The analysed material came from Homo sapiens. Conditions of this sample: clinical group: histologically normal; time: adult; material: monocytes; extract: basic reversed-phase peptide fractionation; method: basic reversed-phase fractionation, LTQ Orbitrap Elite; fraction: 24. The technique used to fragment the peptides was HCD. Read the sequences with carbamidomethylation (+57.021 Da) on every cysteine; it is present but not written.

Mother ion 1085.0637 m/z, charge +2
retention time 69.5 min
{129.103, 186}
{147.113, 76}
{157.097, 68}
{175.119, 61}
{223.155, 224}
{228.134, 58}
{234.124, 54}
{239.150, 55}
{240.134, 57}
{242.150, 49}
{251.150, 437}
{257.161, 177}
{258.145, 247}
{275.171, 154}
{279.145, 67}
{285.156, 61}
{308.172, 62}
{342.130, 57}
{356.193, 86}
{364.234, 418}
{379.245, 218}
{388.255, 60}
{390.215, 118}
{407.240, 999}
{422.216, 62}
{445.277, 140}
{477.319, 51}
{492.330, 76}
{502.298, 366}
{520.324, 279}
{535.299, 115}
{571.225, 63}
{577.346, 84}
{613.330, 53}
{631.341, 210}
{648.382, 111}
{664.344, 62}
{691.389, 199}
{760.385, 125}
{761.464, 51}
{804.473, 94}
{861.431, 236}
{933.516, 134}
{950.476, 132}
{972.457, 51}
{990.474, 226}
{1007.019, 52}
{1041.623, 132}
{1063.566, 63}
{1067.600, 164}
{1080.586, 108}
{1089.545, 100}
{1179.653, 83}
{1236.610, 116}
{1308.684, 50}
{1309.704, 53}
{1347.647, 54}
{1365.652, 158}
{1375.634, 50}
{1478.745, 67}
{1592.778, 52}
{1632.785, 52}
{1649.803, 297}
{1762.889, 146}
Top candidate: [+43.0058]-ILHLGNIEFVETEEGGLQK
Confidence in the match: secure
Mods: carbamylation on the N-terminus; Theoretical neutral mass: 2168.1113 Da; Matched intensity: 85%; Bond coverage: 18 of 18; Source protein: Unconventional myosin-Ig (MYO1G, B0I1T2); Neutral mass: 2168.113 Da; Order not fixed by the main ion series: none
Identified fragments: 129.10 a1, 147.11 y1, 157.10 b1, 223.16 int LH-CO, 228.13 int NI, 242.15 int LQ, 251.15 int LH, 257.16 y2-H2O, 258.15 y2-NH3, 275.17 y2, 285.16 int LGN, 308.17 int HLG, 356.19 int GGLQ, 364.23 int LHL, 379.25 a3, 388.26 y3, 407.24 b3, 422.22 int HLGN, 445.28 y4, 492.33 a4, 502.30 y5, 520.32 b4, 577.35 b5, 613.33 y6-H2O, 631.34 y6, 691.39 b6, 760.39 y7, 804.47 b7, 861.43 y8, 933.52 b8, 950.48 y17^2, 972.46 y9-H2O, 990.47 y9, 1007.02 y18^2, 1063.57 b9-NH3, 1080.59 b9, 1089.55 y10, 1179.65 b10, 1236.61 y11, 1308.68 b11, 1347.65 y12-H2O, 1365.65 y12, 1478.75 y13, 1592.78 y14, 1632.79 y15-NH3, 1649.80 y15, 1762.89 y16